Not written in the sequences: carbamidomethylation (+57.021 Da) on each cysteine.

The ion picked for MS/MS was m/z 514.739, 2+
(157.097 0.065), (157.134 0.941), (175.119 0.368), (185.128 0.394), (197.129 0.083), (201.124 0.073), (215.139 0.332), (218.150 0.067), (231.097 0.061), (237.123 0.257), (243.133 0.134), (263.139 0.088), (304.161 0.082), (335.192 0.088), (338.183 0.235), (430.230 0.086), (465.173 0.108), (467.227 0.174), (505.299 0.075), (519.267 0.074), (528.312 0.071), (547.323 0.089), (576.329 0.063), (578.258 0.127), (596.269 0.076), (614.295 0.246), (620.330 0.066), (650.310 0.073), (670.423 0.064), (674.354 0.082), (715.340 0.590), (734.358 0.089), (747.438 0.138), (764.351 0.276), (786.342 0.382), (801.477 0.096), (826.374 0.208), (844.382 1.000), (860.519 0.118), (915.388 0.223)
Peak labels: 175.12 (y1) | 215.14 (a2) | 243.13 (b2) | 338.18 (y2) | 786.34 (y6) | 915.39 (y7)
ID: IEGFEDYR
Certainty: 95%
Modifications: none
Chemical formula: C46H65N11O16
Monoisotopic mass: 1027.4611 Da
Matched intensity: 21%
Bonds covered: 4 of 7
Observed mass: 1027.463 Da
Stretches of unproven order: G3-D6
Likely interfering peptide: ALETFYER [z=2] - 185.13 (b2) | 304.16 (y2) | 467.23 (y3) | 614.30 (y4) | 715.34 (y5) | 844.38 (y6)

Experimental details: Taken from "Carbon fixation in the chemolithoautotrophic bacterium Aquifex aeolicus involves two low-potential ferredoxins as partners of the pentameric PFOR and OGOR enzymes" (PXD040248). The sample comes from Aquifex aeolicus. Recorded for this sample: strain: VF5; material: cells; medium: SME mineral medium with thiosulfate under H2/CO2; time: late exponential phase; extract: total protein extract (5% SDS), S-Trap digestion. Peptides were produced with trypsin as the protease. Recorded with HCD fragmentation (instrument: Q Exactive).